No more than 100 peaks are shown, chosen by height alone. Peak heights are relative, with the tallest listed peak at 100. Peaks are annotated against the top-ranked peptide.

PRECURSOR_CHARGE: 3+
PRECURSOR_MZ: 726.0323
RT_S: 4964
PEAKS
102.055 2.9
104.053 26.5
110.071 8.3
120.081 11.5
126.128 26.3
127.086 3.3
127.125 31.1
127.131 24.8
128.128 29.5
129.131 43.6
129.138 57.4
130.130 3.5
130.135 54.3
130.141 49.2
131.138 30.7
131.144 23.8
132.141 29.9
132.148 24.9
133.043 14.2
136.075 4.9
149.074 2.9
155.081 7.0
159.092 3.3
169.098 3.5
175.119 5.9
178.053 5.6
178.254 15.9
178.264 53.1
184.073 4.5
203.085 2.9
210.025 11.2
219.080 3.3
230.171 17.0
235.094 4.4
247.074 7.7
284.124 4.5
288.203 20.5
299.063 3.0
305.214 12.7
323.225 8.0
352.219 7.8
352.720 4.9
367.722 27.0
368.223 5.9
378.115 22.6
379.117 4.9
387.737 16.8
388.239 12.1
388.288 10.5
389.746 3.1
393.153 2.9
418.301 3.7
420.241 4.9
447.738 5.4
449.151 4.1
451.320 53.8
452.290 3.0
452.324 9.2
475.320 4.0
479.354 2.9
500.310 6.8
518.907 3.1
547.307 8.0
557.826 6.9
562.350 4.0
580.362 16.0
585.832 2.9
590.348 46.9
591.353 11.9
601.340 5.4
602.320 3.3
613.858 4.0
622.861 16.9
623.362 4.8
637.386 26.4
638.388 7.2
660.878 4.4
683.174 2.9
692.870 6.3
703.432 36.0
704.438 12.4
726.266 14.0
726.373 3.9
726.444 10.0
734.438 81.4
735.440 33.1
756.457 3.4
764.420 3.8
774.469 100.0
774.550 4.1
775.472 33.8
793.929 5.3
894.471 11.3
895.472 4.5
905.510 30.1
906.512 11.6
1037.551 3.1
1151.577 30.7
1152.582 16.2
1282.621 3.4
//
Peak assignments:
102.06 E immonium
104.05 M immonium
126.13 reporter ion
127.09 int. PG-CO
127.13 reporter ion
127.13 reporter ion
128.13 reporter ion
129.13 reporter ion
129.14 reporter ion
130.13 reporter ion
130.14 reporter ion
130.14 reporter ion
131.14 reporter ion
131.14 reporter ion
132.14 reporter ion
132.15 reporter ion
133.04 C(cam) immonium
155.08 int. PG
203.09 int. AM
219.08 int. MD-CO
247.07 int. MD
284.12 int. PGE
305.21 tag ion
367.72 y4 2+
368.22 y4 2+ isotope
378.12 int. MMD
379.12 int. MMD isotope
447.74 y5 2+
449.15 int. AMMD
451.32 y1
452.32 y1 isotope
475.32 b2
562.35 a3
580.36 y2
590.35 b3
591.35 b3 isotope
637.39 y3
638.39 y3 isotope
703.43 b4
704.44 b4 isotope
734.44 y4
735.44 y4 isotope
756.46 b5-H2O
774.47 b5
775.47 b5 isotope
894.47 y5
895.47 y5 isotope
905.51 b6
906.51 b6 isotope
1151.58 b8
1152.58 b8 isotope
1282.62 b9
Best hit: (tmtpro)-GLDIAMMDMC(cam)PGEK(tmtpro)
Match probability: 0.99
Modifications: a TMTpro tag on the N-terminus, carbamidomethylation on C10 and a TMTpro tag on K14
Cleavages seen: 11 of 13
Source protein: Peptidyl-prolyl cis-trans isomerase FKBP7 (Fkbp7, O54998)
Position in protein: 91-104
Taxon: Mus musculus
Precursor neutral mass: 2175.075 Da

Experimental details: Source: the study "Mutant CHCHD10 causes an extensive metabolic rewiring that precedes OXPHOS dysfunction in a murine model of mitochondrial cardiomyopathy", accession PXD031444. Sample: Mus musculus. For digestion, trypsin was used. Acquisition details: instrument Orbitrap Fusion Lumos, fragmentation HCD.